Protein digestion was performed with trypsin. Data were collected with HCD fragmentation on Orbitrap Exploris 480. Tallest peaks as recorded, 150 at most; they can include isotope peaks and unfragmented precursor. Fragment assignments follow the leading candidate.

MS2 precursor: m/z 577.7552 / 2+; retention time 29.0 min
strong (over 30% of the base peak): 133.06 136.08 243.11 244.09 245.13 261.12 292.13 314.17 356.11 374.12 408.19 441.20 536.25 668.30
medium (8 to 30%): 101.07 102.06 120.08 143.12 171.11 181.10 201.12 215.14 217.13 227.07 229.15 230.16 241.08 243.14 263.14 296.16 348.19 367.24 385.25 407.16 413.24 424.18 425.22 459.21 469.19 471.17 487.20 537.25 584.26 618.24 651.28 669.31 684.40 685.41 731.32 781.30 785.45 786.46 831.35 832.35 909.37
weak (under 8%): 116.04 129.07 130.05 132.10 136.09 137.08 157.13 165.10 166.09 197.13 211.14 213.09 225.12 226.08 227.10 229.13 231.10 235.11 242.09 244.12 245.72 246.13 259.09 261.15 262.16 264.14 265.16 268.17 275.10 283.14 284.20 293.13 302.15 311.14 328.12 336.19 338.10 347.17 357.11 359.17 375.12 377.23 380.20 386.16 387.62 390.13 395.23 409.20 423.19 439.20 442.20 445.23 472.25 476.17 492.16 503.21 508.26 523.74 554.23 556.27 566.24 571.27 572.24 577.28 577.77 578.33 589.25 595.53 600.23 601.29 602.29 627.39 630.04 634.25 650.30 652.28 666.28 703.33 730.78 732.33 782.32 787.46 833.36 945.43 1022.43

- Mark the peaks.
  133.06 (y1) | 261.12 (y2) | 424.18 (y3) | 668.30 (y5) | 259.09 (b2) | 374.12 (b3) | 487.20 (b4) | 584.26 (b5) | 731.32 (b6) | 116.04 (y1-NH3) | 243.11 (y2-H2O) | 244.09 (y2-NH3) | 407.16 (y3-NH3) | 651.28 (y5-NH3) | 241.08 (b2-H2O) | 356.11 (b3-H2O) | 469.19 (b4-H2O) | 566.24 (b5-H2O) | 102.06 (a1) | 231.10 (a2) | 459.21 (a4) | 556.27 (a5) | 703.33 (a6) | 211.14 (int(IP)) | 217.13 (int(PF-CO)) | 245.13 (int(PF)) | 283.14 (int(FY-CO)) | 292.13 (int(YQ)) | 311.14 (int(FY)) | 408.19 (int(PFY)) | 439.20 (int(FYQ)) | 536.25 (int(PFYQ)) | 101.07 (Imm-Q) | 120.08 (Imm-F) | 136.08 (Imm-Y) | 137.08 (Imm-Y 13C) | 242.09 (b2-H2O 13C) | 246.13 (int(PF) 13C) | 293.13 (int(YQ) 13C) | 357.11 (b3-H2O 13C) | 375.12 (b3 13C) | 409.20 (int(PFY) 13C) | 652.28 (y5-NH3 13C) | 669.31 (y5 13C) | 732.33 (b6 13C)

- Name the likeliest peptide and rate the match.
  {"EEDIPFYQN": 0.99}

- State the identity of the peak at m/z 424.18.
  m/z 424.18 is assigned as y3, that is, the last 3 residues (YQN), charge 1+.

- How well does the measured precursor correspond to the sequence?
  Referenced to the computed m/z of 577.7537, the error is +2.7 ppm.

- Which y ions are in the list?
  y1, y2, y3 and y5.

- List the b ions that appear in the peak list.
  b2, b3, b4, b5 and b6.